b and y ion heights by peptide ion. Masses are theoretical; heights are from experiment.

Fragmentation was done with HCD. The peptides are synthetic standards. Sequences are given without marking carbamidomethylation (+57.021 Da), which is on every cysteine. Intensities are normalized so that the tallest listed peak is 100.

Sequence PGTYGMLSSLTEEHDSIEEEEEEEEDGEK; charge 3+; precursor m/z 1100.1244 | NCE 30
147.113 16 y1
155.081 60 b2
256.129 100 b3
333.177 78 y3
419.193 16 b4
448.204 51 y4
476.214 16 b5
577.246 38 y5
607.254 30 b6
706.289 14 y6
720.339 14 b7
809.856 52 b15++
835.332 44 y7
853.372 40 b16++
964.374 30 y8
966.877 14 y16++
1038.957 12 b19++
1093.417 17 y9
1146.443 15 y19++
1222.459 18 y10
1290.017 50 y22++
1346.559 59 y23++
1351.502 39 y11
1412.080 17 y24++
1480.545 34 y12
1522.122 11 y26++
1601.157 14 y28++

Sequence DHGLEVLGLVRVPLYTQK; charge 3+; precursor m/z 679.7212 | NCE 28
147.113 10 y1
253.093 60 b2
275.171 4 y2
310.115 15 b3
376.219 7 y3
423.199 10 b4
539.282 3 y4
552.241 6 b5
595.338 4 b11++
637.385 6 y11++
644.872 6 b12++
651.310 6 b6
693.927 7 y12++
743.461 12 y13++
749.419 7 y6
749.941 8 b14++
764.394 1 b7
807.983 25 y14++
821.415 3 b8
831.472 9 b15++
864.525 18 y15++
881.996 6 b16++
893.035 100 y16++
946.025 4 b17++
1033.568 1 b10
1273.763 1 y11
1288.737 1 b12

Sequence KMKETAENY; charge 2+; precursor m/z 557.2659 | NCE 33
182.081 100 y1
260.143 23 b2
296.124 62 y2
345.186 11 b6++
388.238 12 b3
409.707 23 b7++
466.729 34 b8++
517.280 16 b4
618.328 24 b5
689.365 46 b6
818.408 100 b7
854.389 21 y7
932.451 59 b8
985.430 23 y8

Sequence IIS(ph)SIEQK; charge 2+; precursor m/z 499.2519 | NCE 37
147.113 60 y1
227.175 31 b2
259.153 13 y4++
275.171 100 y2
404.214 69 y3
517.298 28 y4
604.330 33 y5
771.328 26 y6

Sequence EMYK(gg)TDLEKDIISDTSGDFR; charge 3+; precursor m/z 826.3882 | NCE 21
261.090 13 b2
322.187 26 y2
494.236 8 y4
581.268 16 y5
666.292 7 b4
682.315 18 y6
684.311 15 b10++
740.853 45 b11++
741.857 10 y13++
797.395 64 b12++
798.399 26 y14++
840.911 14 b13++
855.913 9 y15++
884.374 100 y8
898.425 11 b14++
906.437 32 y16++
992.464 9 b16++
997.458 50 y9
1027.505 17 y17++
1078.489 20 b18++
1109.037 10 y18++

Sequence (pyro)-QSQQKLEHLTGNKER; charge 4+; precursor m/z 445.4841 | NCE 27
175.119 27 y1
199.071 24 b2
216.632 17 y3++
273.653 4 y4++
292.145 7 b5++
302.164 7 y5++
304.162 69 y2
318.842 42 y8+++
327.130 31 b3
352.688 43 y6++
361.856 7 y9+++
399.551 42 y10+++
409.230 55 y7++
432.257 27 y3
442.249 75 y11+++
455.188 19 b4
477.759 100 y8++
481.738 40 b8++
484.935 15 y12+++
527.622 6 y13+++
535.606 4 b14+++
538.280 9 b9++
542.281 38 y9++
546.299 6 y4
556.632 7 y14+++
583.283 14 b5
588.804 6 b10++
598.823 28 y10++
603.321 17 y5
617.315 22 b11++
674.336 18 b12++
696.367 22 b6
704.369 33 y6
817.453 15 y7
825.410 20 b7